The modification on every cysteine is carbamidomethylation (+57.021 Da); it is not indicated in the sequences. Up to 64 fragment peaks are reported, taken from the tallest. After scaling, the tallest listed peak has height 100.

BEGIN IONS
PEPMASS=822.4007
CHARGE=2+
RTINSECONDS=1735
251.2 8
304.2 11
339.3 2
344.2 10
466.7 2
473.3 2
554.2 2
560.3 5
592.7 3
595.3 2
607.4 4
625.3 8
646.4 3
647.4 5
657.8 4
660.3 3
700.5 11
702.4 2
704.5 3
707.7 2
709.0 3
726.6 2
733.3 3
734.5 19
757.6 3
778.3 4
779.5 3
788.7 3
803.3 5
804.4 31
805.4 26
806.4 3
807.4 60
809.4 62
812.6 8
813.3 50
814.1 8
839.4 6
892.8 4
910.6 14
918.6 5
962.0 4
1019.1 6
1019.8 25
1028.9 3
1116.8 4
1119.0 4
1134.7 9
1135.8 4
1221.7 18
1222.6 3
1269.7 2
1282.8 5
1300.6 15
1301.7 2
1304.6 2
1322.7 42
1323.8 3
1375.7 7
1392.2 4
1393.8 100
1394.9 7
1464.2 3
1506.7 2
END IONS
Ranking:
- HLATSDTLASSSEYR(+6), 0.99
Mods: a heavy SILAC label on R15 | Error: -1.6 ppm | Protein: Endoplasmic reticulum metallopeptidase 1 (Ermp1, Q3UVK0) | Protein positions: 375-389 | Organism: Mus musculus | Precursor neutral mass: 1642.787 Da | Order not shown by the fragments: Y14-R15
Peak identities:
| m/z | ion |
|---|---|
| 251.2 | b2 |
| 304.2 | b3-18 |
| 344.2 | y2 |
| 473.3 | y3 |
| 560.3 | y4 |
| 607.4 | b6-18 |
| 625.3 | b6 |
| 647.4 | y5 |
| 726.6 | b7 |
| 734.5 | y6 |
| 813.3 | prec-18^2+ |
| 839.4 | b8 |
| 910.6 | b9 |
| 918.6 | y8 |
| 1019.8 | y9 |
| 1134.7 | y10 |
| 1135.8 | y10 M+1 |
| 1221.7 | y11 |
| 1222.6 | y11 M+1 |
| 1300.6 | b13 |
| 1301.7 | b13 M+1 |
| 1304.6 | y12-18 |
| 1322.7 | y12 |
| 1323.8 | y12 M+1 |
| 1375.7 | y13-18 |
| 1393.8 | y13 |
| 1394.9 | y13 M+1 |
| 1506.7 | y14 |

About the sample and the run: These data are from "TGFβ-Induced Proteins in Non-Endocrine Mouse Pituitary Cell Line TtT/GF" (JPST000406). Origin (species): Mus musculus. Sample details: strain: TtT/GF; material: cultured cells; silac mix: vehicle (light) and SB431542 TGFβ receptor I inhibitor (heavy); fraction: fraction 7. Peptides were generated by digestion with trypsin. Mass spectrometer: LTQ Orbitrap. The fragment scans are low resolution (about ±0.5 m/z).